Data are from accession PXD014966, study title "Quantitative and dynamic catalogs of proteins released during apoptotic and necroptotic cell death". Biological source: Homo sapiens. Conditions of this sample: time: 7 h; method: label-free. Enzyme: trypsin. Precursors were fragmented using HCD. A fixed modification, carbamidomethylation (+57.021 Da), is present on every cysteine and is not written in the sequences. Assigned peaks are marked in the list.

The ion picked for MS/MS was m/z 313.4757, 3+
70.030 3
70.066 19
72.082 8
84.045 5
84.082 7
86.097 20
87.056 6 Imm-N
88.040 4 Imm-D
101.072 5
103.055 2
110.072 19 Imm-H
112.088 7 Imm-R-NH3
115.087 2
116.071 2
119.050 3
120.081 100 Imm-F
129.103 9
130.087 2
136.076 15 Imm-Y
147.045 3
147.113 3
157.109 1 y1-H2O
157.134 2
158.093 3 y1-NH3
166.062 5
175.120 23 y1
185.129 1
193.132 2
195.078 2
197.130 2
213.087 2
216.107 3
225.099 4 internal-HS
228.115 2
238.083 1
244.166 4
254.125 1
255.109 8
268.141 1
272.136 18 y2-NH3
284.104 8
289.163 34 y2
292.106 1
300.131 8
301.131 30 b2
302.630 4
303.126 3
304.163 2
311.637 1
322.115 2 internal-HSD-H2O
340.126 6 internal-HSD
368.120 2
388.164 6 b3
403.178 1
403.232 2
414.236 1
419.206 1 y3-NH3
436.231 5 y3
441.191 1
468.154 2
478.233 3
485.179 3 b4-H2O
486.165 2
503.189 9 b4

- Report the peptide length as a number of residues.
  Its length is 7 residues.

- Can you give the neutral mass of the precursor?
  Taking the proton mass 1.00728 off the m/z and then multiplying by 3 gives 937.405 Da.

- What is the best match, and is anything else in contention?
  YHSDFNR
Posterior probability: 99%

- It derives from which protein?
  Scaffold attachment factor B1 (SAFB, Q15424), residues 736 to 742.

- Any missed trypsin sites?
  The peptide contains none.

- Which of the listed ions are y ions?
  y1, y2 and y3.

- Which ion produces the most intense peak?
  The signal at m/z 120.081 corresponds to Imm-F, namely the immonium ion of phenylalanine.